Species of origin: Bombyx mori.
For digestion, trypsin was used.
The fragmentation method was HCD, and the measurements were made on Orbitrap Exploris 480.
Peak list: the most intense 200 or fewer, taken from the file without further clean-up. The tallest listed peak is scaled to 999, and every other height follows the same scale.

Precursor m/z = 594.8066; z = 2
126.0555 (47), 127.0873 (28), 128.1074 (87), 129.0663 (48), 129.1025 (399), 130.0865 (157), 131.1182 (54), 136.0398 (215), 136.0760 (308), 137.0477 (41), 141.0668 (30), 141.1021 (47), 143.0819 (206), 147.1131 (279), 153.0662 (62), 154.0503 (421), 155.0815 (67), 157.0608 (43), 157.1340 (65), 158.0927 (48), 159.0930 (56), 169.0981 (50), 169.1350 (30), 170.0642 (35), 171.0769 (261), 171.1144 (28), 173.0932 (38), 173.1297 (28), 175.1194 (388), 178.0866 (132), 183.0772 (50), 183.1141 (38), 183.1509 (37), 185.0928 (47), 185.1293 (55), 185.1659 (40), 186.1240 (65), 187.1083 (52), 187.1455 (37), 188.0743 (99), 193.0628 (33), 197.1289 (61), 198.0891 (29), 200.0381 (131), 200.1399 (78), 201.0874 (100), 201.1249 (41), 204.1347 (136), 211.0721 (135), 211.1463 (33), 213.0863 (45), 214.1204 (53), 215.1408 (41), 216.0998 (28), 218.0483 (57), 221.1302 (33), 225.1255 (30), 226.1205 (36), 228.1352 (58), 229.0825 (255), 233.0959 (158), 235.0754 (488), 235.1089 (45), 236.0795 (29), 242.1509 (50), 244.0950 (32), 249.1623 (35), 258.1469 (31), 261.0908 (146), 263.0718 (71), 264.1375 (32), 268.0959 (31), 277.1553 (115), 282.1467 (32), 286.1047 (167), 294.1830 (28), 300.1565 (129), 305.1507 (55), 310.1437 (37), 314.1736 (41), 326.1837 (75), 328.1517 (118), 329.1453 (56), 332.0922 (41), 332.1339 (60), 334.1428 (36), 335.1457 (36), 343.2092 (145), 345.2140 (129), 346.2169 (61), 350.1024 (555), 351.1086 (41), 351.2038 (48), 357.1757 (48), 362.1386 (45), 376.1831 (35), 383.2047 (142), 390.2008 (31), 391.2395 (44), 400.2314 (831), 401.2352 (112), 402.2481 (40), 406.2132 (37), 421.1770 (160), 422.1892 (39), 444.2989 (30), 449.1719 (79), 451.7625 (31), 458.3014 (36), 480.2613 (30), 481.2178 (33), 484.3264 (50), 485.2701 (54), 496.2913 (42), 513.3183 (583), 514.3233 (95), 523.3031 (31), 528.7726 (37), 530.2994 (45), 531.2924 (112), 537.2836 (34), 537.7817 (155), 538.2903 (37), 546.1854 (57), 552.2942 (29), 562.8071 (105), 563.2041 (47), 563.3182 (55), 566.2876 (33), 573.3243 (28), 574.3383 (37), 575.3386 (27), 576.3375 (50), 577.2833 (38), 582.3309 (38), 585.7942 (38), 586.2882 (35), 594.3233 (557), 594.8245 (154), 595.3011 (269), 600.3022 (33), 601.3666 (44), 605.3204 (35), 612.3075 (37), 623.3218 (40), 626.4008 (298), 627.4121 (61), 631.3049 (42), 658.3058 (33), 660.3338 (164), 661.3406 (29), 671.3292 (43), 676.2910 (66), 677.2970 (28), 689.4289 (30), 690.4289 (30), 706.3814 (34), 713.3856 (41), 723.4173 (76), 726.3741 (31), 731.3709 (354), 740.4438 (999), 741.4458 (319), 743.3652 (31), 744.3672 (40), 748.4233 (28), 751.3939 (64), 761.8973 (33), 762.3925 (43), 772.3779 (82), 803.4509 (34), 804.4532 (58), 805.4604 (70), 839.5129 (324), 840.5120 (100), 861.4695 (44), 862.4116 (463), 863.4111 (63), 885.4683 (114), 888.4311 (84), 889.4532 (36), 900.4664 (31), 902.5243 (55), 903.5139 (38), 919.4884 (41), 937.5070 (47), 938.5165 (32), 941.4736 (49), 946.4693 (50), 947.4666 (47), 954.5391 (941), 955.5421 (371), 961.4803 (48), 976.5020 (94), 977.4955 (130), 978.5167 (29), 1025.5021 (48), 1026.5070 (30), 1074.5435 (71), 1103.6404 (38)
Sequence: SM[+15.9949]DVNLLGPAR, probability 99%
PTMs: oxidation on M2 | Molecular formula: C49H85N15O17S | Precursor error: +1.5 ppm | Explained intensity: 43% | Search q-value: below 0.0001 | From protein: D-beta-hydroxybutyrate dehydrogenase, mitochondrial (A0A8R2M7P5) | Residues: 210-220 | Observed mass: 1187.599 Da | Stretches of unproven order: S1-M2, P9-A10
Peak identities: [(175.1194, "y1"), (343.2092, "y3"), (400.2314, "y4"), (513.3183, "y5"), (626.4008, "y6"), (740.4438, "y7"), (839.5129, "y8"), (954.5391, "y9"), (235.0754, "b2"), (350.1024, "b3"), (449.1719, "b4"), (158.0927, "y1-NH3"), (326.1837, "y3-NH3"), (383.2047, "y4-NH3"), (496.2913, "y5-NH3"), (723.4173, "y7-NH3"), (937.5070, "y9-NH3"), (171.0769, "b2-CH4SO"), (286.1047, "b3-CH4SO"), (332.0922, "b3-H2O"), (546.1854, "b5-NH3"), (421.1770, "a4"), (562.8071, "precursor-CH4SO²⁺"), (586.2882, "precursor-NH3²⁺"), (127.0873, "int(GP-CO)"), (141.1021, "int(PA-CO)"), (155.0815, "int(GP)"), (169.0981, "int(PA)"), (171.1144, "int(LG)"), (186.1240, "int(VN-CO)"), (200.1399, "int(NL-CO)"), (214.1204, "int(VN)"), (226.1205, "int(GPA)"), (228.1352, "int(NL)"), (263.0718, "int(M[+15.9949]D)"), (329.1453, "int(DVN)"), (362.1386, "int(M[+15.9949]DV)"), (236.0795, "b2 isotope"), (351.1086, "b3 isotope"), (401.2352, "y4 isotope"), (514.3233, "y5 isotope"), (741.4458, "y7 isotope"), (840.5120, "y8 isotope"), (938.5165, "y9-NH3 isotope"), (955.5421, "y9 isotope")]